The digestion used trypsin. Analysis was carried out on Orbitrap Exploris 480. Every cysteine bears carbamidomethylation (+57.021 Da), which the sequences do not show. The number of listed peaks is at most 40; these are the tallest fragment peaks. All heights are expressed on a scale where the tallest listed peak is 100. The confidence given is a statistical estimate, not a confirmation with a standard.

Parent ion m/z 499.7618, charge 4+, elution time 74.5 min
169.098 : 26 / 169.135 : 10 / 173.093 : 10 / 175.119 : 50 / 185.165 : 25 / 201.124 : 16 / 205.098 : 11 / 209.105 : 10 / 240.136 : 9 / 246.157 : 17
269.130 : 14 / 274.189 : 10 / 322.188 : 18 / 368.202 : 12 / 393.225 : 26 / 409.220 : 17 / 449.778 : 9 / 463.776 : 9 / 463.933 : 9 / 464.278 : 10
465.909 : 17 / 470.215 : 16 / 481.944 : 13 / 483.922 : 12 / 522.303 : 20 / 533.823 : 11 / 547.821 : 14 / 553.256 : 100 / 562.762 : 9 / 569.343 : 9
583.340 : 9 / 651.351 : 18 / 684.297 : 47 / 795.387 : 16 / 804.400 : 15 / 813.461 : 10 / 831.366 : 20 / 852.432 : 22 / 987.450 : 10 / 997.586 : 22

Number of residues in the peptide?
18 residues long.

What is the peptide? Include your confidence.
TAVEARKGIAPAFMCAFR
Assignment confidence: very strong, 99%
Lower-ranked matches: n/a

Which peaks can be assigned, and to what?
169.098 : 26 int AP / 169.135 : 10 none / 173.093 : 10 b(2) / 175.119 : 50 y(1) / 185.165 : 25 none / 201.124 : 16 none / 205.098 : 11 none / 209.105 : 10 none / 240.136 : 9 int APA / 246.157 : 17 none
269.130 : 14 none / 274.189 : 10 none / 322.188 : 18 y(2) / 368.202 : 12 none / 393.225 : 26 y(3) / 409.220 : 17 none / 449.778 : 9 none / 463.776 : 9 b(9)²⁺ / 463.933 : 9 none / 464.278 : 10 b(9)²⁺ 13C
465.909 : 17 none / 470.215 : 16 none / 481.944 : 13 none / 483.922 : 12 none / 522.303 : 20 none / 533.823 : 11 none / 547.821 : 14 b(11)²⁺ / 553.256 : 100 y(4) / 562.762 : 9 none / 569.343 : 9 none
583.340 : 9 b(12)²⁺ / 651.351 : 18 none / 684.297 : 47 y(5) / 795.387 : 16 none / 804.400 : 15 none / 813.461 : 10 b(8) / 831.366 : 20 y(6) / 852.432 : 22 none / 987.450 : 10 none / 997.586 : 22 b(10)